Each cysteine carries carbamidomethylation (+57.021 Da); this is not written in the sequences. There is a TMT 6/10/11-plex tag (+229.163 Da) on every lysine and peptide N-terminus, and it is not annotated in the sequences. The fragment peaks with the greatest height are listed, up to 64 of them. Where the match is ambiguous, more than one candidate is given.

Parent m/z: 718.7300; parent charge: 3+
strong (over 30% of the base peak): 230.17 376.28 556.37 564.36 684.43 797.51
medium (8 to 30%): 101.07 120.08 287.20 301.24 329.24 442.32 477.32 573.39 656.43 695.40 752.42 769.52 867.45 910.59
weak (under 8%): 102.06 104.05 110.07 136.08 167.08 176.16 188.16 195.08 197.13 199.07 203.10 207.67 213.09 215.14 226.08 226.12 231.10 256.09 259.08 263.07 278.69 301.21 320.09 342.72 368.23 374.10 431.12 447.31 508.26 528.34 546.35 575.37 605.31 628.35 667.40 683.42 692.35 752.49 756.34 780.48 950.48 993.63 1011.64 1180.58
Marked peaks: 376.28: y1+, 477.32: y2+, 564.36: y3+, 695.40: y4+, 752.42: y5+, 867.45: y6+, 329.24: b1+, 442.32: b2+, 556.37: b3+, 684.43: b4+, 797.51: b5+, 910.59: b6+, 1011.64: b7+, 546.35: y3-H2O+, 950.48: y7-CH4SO+, 1180.58: y9-CH4SO+, 667.40: b4-NH3+, 780.48: b5-NH3+, 993.63: b7-H2O+, 301.24: a1+, 656.43: a4+, 769.52: a5+, 197.13: internal LT-H2O, 203.10: internal TE-CO, 213.09: internal TE-H2O, 215.14: internal LT, 231.10: internal TE, 263.07: internal M(ox)D, 320.09: internal M(ox)DG, 101.07: imm. Q, 102.06: imm. E, 104.05: imm. M, 230.17: cleaved tag
Ranking:
* VINQILTEM(ox)DGMSTK | 90%
Elemental formula: C86[13C]8H162N20[15N]2O30S2; Theoretical neutral mass: 2153.1478 Da; Precursor error: +9.5 ppm; Explained intensity: 80%; Protein's organism: Mus musculus; Measured neutral mass: 2153.168 Da

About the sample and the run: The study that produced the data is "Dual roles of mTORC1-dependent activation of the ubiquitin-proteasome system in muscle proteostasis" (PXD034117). The material is from Mus musculus. Sample conditions: material: skeletal muscle. Enzyme used for proteolysis: trypsin. Acquisition instrument: Q Exactive HF.